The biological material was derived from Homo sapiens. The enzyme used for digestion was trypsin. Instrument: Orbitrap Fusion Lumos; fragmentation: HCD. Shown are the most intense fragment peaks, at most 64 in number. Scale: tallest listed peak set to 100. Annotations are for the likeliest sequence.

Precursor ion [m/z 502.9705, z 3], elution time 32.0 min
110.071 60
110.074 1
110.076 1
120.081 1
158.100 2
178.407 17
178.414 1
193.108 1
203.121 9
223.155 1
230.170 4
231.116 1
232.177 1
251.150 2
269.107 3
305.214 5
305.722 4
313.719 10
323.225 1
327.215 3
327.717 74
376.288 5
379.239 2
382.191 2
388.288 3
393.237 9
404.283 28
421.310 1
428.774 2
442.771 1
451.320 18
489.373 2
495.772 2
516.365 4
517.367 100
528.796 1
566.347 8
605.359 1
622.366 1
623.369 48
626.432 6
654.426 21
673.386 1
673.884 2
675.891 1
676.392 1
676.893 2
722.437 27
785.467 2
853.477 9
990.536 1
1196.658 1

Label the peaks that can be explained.
451.32 (y1); 566.35 (y2); 623.37 (y3); 722.44 (y4); 853.48 (y5); 990.54 (y6); 495.77 (y6^2+); 404.28 (b1); 517.37 (b2); 654.43 (b3); 327.72 (b3^2+); 785.47 (b4); 393.24 (b4^2+); 442.77 (b5^2+); 528.80 (b7^2+); 605.36 (y3-18); 376.29 (a1); 489.37 (a2); 626.43 (a3); 203.12 (int. MV-28); 223.16 (int. LH-28); 231.12 (int. MV); 251.15 (int. LH); 269.11 (int. HM); 382.19 (int. LHM); 110.07 (immonium H); 305.21 (intact tag)

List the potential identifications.
[+304.2071]-VLHMVGDK[+304.2071] (confidence 0.99)

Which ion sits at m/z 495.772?
That's y6^2+ at m/z 495.772, in other words the last 6 residues (HMVGDK), charge 2+.

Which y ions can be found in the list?
y1, y2, y3, y4, y5 and y6.